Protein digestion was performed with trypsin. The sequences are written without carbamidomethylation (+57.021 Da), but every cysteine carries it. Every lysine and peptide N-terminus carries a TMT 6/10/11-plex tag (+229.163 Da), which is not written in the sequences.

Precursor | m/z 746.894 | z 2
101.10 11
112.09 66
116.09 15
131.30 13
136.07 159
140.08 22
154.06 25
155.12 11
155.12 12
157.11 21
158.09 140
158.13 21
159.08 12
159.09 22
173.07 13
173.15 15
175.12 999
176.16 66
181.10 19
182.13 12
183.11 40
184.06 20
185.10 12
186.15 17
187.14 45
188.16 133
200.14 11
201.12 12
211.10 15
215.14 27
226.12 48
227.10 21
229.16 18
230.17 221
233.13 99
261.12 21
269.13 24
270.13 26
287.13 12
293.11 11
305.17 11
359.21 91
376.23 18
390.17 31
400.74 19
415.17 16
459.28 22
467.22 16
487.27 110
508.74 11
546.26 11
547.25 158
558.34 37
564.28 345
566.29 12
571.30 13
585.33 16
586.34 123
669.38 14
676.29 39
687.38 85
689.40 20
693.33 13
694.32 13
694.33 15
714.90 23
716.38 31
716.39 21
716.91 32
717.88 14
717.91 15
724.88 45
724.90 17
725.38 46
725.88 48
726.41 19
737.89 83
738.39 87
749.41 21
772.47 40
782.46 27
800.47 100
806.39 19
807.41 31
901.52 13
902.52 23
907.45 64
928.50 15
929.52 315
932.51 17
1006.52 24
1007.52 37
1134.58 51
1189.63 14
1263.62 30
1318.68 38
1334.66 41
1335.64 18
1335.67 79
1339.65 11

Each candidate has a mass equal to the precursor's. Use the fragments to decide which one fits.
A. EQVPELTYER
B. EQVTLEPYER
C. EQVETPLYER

Choice B, EQVTLEPYER.

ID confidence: very high
Matched peaks: imm R-NH3 at 112.09, imm Y at 136.07, y1-H2O at 157.11, y1-NH3 at 158.09, y1 at 175.12, int VT-H2O at 183.11, int TL-CO at 187.14, int VT at 201.12, int TL at 215.14, int EP at 227.10, intact tag at 230.17, int PY-CO at 233.13, int PY at 261.12, y2-NH3 at 287.13, int YE at 293.11, b1 at 359.21, a2 at 459.28, y3 at 467.22, b2 at 487.27, y4-H2O at 546.26, y4-NH3 at 547.25, a3 at 558.34, y4 at 564.28, b3 at 586.34, b4-H2O at 669.38, y5-NH3 at 676.29, b4 at 687.38, y5 at 693.33, prec-H2O^2 at 737.89, prec-NH3^2 at 738.39, a5 at 772.47, b5-H2O at 782.46, b5 at 800.47, y6 at 806.39, a6 at 901.52, y7 at 907.45, b6 at 929.52, y8 at 1006.52, y9 at 1134.58, b8 at 1189.63, b9 at 1318.68